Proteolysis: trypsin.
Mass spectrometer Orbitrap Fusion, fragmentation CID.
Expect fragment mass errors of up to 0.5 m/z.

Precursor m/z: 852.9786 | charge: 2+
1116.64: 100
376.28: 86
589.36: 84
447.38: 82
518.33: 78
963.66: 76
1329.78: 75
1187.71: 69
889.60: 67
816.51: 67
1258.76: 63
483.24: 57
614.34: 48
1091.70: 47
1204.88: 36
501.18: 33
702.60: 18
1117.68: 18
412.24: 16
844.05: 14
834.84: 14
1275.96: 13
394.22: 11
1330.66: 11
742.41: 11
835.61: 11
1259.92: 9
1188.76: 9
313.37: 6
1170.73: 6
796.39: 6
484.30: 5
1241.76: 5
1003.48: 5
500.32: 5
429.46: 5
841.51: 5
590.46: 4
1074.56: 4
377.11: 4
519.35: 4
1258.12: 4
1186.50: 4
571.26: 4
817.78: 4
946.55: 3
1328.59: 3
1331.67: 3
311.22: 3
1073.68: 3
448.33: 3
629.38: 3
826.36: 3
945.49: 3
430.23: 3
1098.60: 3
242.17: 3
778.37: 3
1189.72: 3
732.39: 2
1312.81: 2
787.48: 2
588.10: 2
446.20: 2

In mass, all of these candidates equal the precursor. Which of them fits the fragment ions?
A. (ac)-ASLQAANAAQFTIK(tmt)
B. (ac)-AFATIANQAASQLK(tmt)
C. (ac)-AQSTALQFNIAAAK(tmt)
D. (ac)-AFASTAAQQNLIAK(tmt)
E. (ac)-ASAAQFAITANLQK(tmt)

Candidate C. Ion types: b and y; matched: 4 for A, 3 for B, 23 for C, 6 for D and 3 for E.

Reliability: near certain
Peak annotations:
376.28  y1
447.38  y2
518.33  y3
589.36  y4
702.60  y5
816.51  y6
963.66  y7
1091.70  y8
1204.88  y9
1275.96  y10
242.17  b2
501.18  b5
614.34  b6
742.41  b7
889.60  b8
1003.48  b9
1116.64  b10
1187.71  b11
1258.76  b12
1329.78  b13
429.46  y2-H2O
500.32  y3-H2O
946.55  y7-NH3
1073.68  y8-H2O
311.22  b3-H2O
412.24  b4-H2O
483.24  b5-H2O
1098.60  b10-H2O
1170.73  b11-NH3
1241.76  b12-NH3
1312.81  b13-NH3
844.05  prec-H2O++
377.11  y1 isotope
448.33  y2 isotope
519.35  y3 isotope
590.46  y4 isotope
1117.68  b10 isotope
1188.76  b11 isotope
1259.92  b12 isotope
1330.66  b13 isotope